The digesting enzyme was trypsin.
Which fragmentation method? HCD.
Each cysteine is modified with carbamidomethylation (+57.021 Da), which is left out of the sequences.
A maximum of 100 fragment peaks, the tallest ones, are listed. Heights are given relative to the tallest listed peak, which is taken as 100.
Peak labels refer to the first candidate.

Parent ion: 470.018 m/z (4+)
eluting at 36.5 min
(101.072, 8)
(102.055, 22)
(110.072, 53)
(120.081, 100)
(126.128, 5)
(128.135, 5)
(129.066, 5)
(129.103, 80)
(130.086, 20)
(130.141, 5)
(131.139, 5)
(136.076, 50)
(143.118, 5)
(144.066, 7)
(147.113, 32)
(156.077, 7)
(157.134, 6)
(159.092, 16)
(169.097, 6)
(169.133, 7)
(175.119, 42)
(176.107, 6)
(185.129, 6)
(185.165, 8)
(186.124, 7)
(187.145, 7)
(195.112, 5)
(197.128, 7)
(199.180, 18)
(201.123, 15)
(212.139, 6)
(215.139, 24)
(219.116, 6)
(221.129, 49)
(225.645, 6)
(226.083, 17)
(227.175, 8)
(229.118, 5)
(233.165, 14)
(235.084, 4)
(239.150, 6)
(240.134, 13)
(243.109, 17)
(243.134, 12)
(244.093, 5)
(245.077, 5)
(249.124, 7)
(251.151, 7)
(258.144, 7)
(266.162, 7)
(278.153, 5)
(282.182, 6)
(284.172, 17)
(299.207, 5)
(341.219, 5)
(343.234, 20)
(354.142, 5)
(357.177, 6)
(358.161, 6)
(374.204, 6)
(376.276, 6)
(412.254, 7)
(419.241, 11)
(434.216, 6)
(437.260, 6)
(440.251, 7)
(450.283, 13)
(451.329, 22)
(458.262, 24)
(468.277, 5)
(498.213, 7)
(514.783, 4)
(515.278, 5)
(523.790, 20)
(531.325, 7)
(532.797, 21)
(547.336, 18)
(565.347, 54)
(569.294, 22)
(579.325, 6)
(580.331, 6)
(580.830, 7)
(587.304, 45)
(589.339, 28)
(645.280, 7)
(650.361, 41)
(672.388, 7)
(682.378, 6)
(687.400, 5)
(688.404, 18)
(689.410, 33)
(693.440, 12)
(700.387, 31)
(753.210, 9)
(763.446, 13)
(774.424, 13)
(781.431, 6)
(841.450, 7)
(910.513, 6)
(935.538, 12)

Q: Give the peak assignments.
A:
- y1, 147.11
- y2, 284.17
- y5, 565.35
- y6, 693.44
- y8, 935.54
- y8(2+), 468.28
- y9(2+), 532.80
- y10(2+), 589.34
- b3, 343.23
- b4, 458.26
- b5, 587.30
- b6, 700.39
- y1-H2O, 129.10
- y1-NH3, 130.09
- y2-H2O, 266.16
- y4-H2O, 450.28
- y9-H2O(2+), 523.79
- y10-H2O(2+), 580.33
- y10-NH3(2+), 580.83
- b2-H2O, 212.14
- b4-H2O, 440.25
- b5-H2O, 569.29
- b6-H2O, 682.38
- internal PAL, 282.18
- internal LEN, 357.18
- internal LDE, 358.16
- internal PALH, 419.24
- Imm-Q, 101.07
- Imm-E, 102.06
- Imm-H, 110.07

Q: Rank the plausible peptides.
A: KTLDEILENQKPALHK (0.99)

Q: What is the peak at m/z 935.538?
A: The peak at m/z 935.538 comes from y8, that is, the last 8 residues (NQKPALHK), charge 1+.